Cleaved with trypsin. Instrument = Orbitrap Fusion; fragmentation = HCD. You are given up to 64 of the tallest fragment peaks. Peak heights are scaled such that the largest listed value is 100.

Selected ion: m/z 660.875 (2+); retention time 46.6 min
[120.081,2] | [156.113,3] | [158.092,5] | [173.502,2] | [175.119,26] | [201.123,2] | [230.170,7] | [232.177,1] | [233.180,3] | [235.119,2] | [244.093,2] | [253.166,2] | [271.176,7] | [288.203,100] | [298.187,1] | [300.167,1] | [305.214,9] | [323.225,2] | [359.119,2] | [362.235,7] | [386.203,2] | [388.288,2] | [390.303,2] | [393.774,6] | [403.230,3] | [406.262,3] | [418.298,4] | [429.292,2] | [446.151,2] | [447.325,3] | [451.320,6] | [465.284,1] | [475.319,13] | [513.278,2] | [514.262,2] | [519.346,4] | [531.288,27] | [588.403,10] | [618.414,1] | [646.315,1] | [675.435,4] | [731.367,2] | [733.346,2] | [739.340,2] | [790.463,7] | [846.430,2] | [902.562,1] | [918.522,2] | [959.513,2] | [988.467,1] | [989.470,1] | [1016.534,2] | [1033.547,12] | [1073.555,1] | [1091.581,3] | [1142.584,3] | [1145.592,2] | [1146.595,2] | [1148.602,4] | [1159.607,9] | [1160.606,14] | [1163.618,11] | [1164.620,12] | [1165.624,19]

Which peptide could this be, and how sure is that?
1. [+304.2071]-GLLSDQDLR, secure, 99%

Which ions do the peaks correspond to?
158.092  y1-NH3
175.119  y1
201.123  int(LS)
244.093  int(DQ)
271.176  y2-NH3
288.203  y2
305.214  tag ion
359.119  int(DQD)
362.235  b1
386.203  y3-NH3
403.230  y3
446.151  int(SDQD)
447.325  a2
475.319  b2
513.278  y4-H2O
514.262  y4-NH3
531.288  y4
588.403  b3
646.315  y5
675.435  b4
733.346  y6
790.463  b5
846.430  y7
918.522  b6
959.513  y8
1033.547  b7